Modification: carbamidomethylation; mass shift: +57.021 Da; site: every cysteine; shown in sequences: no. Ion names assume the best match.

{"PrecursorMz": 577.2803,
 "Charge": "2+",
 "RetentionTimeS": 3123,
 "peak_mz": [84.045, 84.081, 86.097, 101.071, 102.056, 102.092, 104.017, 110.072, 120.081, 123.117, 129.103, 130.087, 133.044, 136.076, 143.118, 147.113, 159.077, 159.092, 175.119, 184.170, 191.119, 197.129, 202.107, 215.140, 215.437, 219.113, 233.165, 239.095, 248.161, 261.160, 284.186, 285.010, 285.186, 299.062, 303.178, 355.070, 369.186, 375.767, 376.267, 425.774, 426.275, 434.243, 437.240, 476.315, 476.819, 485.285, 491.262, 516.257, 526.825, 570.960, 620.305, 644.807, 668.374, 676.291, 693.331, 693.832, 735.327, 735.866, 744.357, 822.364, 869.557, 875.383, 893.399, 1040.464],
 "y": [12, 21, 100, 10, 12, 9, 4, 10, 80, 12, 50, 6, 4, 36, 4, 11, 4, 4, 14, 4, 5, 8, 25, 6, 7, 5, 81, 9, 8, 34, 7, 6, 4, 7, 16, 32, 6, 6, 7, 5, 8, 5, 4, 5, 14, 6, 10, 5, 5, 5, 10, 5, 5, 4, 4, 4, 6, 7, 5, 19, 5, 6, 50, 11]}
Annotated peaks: 147.113 is y1 +K, 248.161 is y2 +T, 434.243 is y3 +W, 491.262 is y4 +G, 620.305 is y5 +E, 735.327 is y6 +D, 822.364 is y7 +S, 893.399 is y8 +A, 1040.464 is y9 +F, 261.160 is b2 +LF, 129.103 is y1-H2O, 130.087 is y1-NH3, 875.383 is y8-H2O, 233.165 is a2, 159.077 is internal AS, 191.119 is internal FA-CO, 219.113 is internal FA, 84.045 is immonium E-H2O, 84.081 is immonium K-NH3, 86.097 is immonium L/I, 102.056 is immonium E, 120.081 is immonium F, 159.092 is immonium W
ID: LFASDEGWTK
Match probability: 99%
Runners-up: none
Mods: none
Mass error: +0.8 ppm
Share of listed intensity explained: 61%
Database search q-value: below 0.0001
Neutral mass: 1152.546 Da
Residues whose order the peaks leave open: none

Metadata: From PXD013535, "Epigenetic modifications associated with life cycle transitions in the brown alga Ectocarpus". Biological source: Ectocarpus siliculosus. Proteolytic enzyme: trypsin. The instrument in this experiment was Q Exactive HF-X; ions were fragmented by HCD.